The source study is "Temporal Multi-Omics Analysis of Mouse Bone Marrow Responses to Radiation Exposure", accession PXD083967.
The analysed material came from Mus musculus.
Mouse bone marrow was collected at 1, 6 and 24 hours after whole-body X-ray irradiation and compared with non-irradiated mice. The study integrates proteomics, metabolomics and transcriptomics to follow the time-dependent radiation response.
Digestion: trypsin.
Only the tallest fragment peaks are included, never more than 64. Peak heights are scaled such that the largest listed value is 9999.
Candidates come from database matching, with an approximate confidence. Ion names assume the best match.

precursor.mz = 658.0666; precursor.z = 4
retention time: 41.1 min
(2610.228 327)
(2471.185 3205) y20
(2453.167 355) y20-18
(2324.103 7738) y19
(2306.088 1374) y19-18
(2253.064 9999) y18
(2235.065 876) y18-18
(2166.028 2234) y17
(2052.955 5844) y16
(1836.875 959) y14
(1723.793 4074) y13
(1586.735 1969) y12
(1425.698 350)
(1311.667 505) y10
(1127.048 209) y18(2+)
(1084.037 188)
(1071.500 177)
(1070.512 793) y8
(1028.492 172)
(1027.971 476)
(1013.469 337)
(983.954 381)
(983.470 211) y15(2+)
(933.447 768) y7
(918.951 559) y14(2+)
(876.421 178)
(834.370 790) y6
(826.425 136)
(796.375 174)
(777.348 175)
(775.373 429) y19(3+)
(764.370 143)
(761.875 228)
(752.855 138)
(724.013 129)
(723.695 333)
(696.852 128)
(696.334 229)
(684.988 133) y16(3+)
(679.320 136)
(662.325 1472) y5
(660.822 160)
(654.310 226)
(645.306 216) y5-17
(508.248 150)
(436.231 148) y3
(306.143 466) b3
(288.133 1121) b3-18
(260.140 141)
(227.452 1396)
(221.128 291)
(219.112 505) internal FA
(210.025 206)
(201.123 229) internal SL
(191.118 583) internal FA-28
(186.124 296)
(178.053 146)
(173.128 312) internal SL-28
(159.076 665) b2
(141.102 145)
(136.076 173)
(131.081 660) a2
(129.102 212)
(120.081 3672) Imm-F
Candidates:
1. GTFASLSELHC(cam)DKLHVD(cam)PENFR (weak)
2. GTFASLSELHC(cam)DKLH(cam)VDPENFR (very weak)
3. GTFASLSELHC(cam)D(cam)KLHVDPENFR (very weak)
These differ only in where the modification sits.
Precursor neutral mass: 2628.237 Da